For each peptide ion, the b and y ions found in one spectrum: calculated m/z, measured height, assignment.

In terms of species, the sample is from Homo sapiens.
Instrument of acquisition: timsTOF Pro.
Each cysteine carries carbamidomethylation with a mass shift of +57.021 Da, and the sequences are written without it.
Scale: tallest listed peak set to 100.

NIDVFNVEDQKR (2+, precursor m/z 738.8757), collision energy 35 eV
343.161/100 [b3]
431.272/50 [y3]
442.230/84 [b4]
675.342/41 [y5]
703.341/44 [b6]
774.410/29 [y6]
888.453/36 [y7]
1035.522/33 [y8]
1134.590/61 [y9]
1249.617/70 [y10]

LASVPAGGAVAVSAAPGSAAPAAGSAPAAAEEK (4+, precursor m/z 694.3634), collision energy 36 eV
272.160/41 [b3]
358.185/100 [y7++]
405.198/12 [y3]
437.219/63 [y9++]
476.235/74 [y4]
539.319/61 [b6]
547.272/51 [y5]
585.293/99 [y13++]
618.309/66 [y6]
653.362/43 [b8]
656.331/22 [y15++]
715.362/59 [y7]
724.399/24 [b9]
776.884/98 [y18++]
786.399/50 [y8]
823.467/79 [b10]
873.431/29 [y9]
894.504/11 [b11]
930.453/73 [y10]
1001.490/15 [y11]
1072.527/37 [y12]
1169.580/44 [y13]

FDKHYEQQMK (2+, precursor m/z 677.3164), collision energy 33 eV
528.257/11 [b4]
534.270/28 [y4]
663.313/100 [y5]
691.320/23 [b5]
820.362/39 [b6]
826.376/70 [y6]
948.421/33 [b7]
963.435/67 [y7]
1206.557/23 [y9]
1207.520/40 [b9]

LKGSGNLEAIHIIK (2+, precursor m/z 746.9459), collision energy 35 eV
242.186/44 [b2]
260.197/33 [y2]
373.281/100 [y3]
386.240/24 [b4]
443.261/55 [b5]
510.340/28 [y4]
557.304/60 [b6]
623.424/66 [y5]
670.388/63 [b7]
694.461/26 [y6]
799.431/32 [b8]
823.504/11 [y7]
870.468/27 [b9]
936.588/11 [y8]
983.552/40 [b10]
1107.652/26 [y10]
1120.611/44 [b11]
1194.684/22 [y11]
1233.695/27 [b12]
1251.706/62 [y12]
1346.779/59 [b13]

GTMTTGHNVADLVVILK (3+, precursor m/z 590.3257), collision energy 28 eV
260.197/43 [y2]
373.281/27 [y3]
391.165/12 [b4]
450.206/38 [b9++]
472.349/43 [y4]
571.418/19 [y5]
599.780/38 [b12++]
639.382/62 [y12++]
684.502/37 [y6]
689.906/100 [y13++]
740.430/91 [y14++]
799.529/28 [y7]
805.950/25 [y15++]
870.566/38 [y8]
969.634/62 [y9]
1083.677/19 [y10]
1085.468/53 [b11]
1198.552/29 [b12]
1220.736/16 [y11]
1378.805/48 [y13]

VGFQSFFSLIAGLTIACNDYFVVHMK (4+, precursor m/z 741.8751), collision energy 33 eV
415.212/49 [y3]
432.224/33 [b4]
514.281/58 [y4]
576.779/58 [y9++]
613.349/33 [y5]
666.325/70 [b6]
760.417/58 [y6]
813.393/100 [b7]
884.431/73 [y15++]
900.425/31 [b8]
919.950/77 [y16++]
1013.509/59 [b9]
1152.551/75 [y9]
1197.630/21 [b11]
1254.652/37 [b12]
1312.581/22 [y10]
1383.618/9 [y11]
1496.703/35 [y12]

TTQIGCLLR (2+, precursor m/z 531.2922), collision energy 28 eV
288.203/12 [y2]
331.161/23 [b3]
401.287/22 [y3]
444.245/9 [b4]
501.267/25 [b5]
561.318/13 [y4]
618.339/100 [y5]
731.423/34 [y6]
859.482/22 [y7]
960.530/26 [y8]

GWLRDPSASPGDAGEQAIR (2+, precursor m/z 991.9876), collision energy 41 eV
628.320/100 [b5]
744.400/69 [y7]
1013.501/80 [y10]
1239.575/20 [b12]
1355.655/47 [y14]

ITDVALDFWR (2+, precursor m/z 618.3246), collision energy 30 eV
429.234/18 [b4]
500.271/15 [b5]
508.267/30 [y3]
623.294/6 [y4]
736.378/28 [y5]
807.415/100 [y6]
875.451/6 [b8]
906.483/30 [y7]
1021.510/39 [y8]
1122.558/13 [y9]

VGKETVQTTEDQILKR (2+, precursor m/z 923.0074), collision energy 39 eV
414.235/100 [b4]
416.298/98 [y3]
614.351/94 [b6]
657.441/65 [y5]
742.409/92 [b7]
772.468/37 [y6]
901.510/18 [y7]
1002.558/69 [y8]
1103.605/71 [y9]
1188.574/39 [b11]
1231.664/41 [y10]
1316.633/96 [b12]
1330.733/18 [y11]
1429.717/45 [b13]
1431.780/47 [y12]
1542.801/20 [b14]
1670.896/98 [b15]